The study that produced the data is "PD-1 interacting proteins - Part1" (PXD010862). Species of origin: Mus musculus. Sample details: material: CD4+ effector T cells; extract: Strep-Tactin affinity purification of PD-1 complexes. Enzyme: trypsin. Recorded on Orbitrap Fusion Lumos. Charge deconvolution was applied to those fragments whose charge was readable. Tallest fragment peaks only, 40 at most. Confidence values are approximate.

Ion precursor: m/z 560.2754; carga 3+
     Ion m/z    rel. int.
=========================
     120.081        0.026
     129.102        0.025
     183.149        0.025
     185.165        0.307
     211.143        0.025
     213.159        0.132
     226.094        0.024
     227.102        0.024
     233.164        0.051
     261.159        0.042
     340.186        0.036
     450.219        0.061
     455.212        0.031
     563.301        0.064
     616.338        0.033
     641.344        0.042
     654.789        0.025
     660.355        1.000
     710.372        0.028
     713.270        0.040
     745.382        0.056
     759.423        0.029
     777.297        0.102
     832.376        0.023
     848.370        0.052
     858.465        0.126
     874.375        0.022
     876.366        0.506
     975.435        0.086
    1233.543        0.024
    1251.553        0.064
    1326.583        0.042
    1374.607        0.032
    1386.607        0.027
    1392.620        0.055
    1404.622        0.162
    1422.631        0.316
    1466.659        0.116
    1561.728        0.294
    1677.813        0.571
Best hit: LVPELDTVVPLESSK and an iron(III) ion in place of three protons (+52.911 Da), position not fixed by the fragments
Conf.: about even
Interpreted peaks:
129.102 → y1-H2O
185.165 → a2
213.159 → b2
340.186 → internal-PLE
450.219 → y4
563.301 → y5
660.355 → y6
759.423 → y7
1466.659 → y13